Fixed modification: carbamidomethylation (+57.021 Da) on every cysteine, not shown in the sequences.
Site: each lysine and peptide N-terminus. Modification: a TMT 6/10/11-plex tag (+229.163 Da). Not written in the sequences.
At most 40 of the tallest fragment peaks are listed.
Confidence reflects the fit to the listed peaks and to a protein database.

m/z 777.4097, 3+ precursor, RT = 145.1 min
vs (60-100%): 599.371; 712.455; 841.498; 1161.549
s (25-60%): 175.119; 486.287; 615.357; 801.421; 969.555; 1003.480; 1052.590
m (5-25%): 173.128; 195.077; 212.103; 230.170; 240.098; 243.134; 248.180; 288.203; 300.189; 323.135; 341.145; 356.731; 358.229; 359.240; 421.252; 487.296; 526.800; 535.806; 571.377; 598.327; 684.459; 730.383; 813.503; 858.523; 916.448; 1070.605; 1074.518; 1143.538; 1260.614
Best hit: QQLLEQTVSASDADQQALR
Match probability: 99%
Lower-ranked matches: nothing close
Cleavages seen: 18 of 18; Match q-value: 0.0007; Taxon: Homo sapiens; Termini: one end was not made by the enzyme; Residues the ladder does not order: none
Fragment matches: y1+ = 175.119 | y2+ = 288.203 | y3+ = 359.240 | y4+ = 487.296 | y5+ = 615.357 | y6+ = 730.383 | y7+ = 801.421 | y8+ = 916.448 | y9+ = 1003.480 | y10+ = 1074.518 | y11+ = 1161.549 | y12+ = 1260.614 | b1+ = 358.229 | b2+ = 486.287 | b3+ = 599.371 | b4+ = 712.455 | b5+ = 841.498 | b6+ = 969.555 | b7+ = 1070.605 | y5-NH3+ = 598.327 | y11-H2O+ = 1143.538 | b7-H2O+ = 1052.590 | a3+ = 571.377 | a4+ = 684.459 | a5+ = 813.503 | internal LE = 243.134 | tag ion = 230.170

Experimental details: Species: Homo sapiens. Conditions of this sample: material: lung tissue; clinical group: never-smoker lung adenocarcinoma without EGFR or ALK alteration; extract: tryptic peptides, high-pH reversed-phase fraction, global proteome; fraction: 7. The peptides come from proteins digested with trypsin. MS instrument: Q Exactive | fragmentation: HCD.